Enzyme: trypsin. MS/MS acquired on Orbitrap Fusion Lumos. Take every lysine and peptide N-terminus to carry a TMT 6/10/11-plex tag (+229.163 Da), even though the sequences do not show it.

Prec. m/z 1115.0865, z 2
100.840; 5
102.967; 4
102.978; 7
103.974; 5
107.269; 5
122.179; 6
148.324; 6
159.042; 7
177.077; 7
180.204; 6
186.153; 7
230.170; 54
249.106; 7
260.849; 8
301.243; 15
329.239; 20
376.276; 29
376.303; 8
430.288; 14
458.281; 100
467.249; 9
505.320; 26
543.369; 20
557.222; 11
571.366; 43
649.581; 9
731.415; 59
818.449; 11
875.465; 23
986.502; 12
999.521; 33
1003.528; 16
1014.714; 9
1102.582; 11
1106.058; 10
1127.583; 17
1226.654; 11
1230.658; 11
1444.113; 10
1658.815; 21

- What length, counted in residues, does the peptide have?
  The peptide has 16 residues.

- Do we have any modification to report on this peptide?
  Nope.

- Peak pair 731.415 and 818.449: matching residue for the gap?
  Gap of 87.034 observed, consistent with residue mass 87.032 for serine (S).

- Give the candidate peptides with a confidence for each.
  VELPSEDQVQGSPEEK
Conf.: 99%

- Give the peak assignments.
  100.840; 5 ?
102.967; 4 ?
102.978; 7 ?
103.974; 5 ?
107.269; 5 ?
122.179; 6 ?
148.324; 6 ?
159.042; 7 ?
177.077; 7 ?
180.204; 6 ?
186.153; 7 ?
230.170; 54 whole tag
249.106; 7 ?
260.849; 8 ?
301.243; 15 a1
329.239; 20 b1
376.276; 29 y1
376.303; 8 ?
430.288; 14 a2
458.281; 100 b2
467.249; 9 ?
505.320; 26 y2
543.369; 20 a3
557.222; 11 internal PSEDQ
571.366; 43 b3
649.581; 9 ?
731.415; 59 y4
818.449; 11 y5
875.465; 23 y6
986.502; 12 y7-NH3
999.521; 33 b7
1003.528; 16 y7
1014.714; 9 ?
1102.582; 11 ?
1106.058; 10 ?
1127.583; 17 b8
1226.654; 11 b9
1230.658; 11 y9
1444.113; 10 ?
1658.815; 21 y13

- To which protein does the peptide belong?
  A-kinase anchoring protein 12 (AKAP12, A0A8C0STI4), residues 365 to 380.

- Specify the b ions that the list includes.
  b1, b2, b3, b7, b8 and b9.

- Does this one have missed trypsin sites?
  No missed cleavages.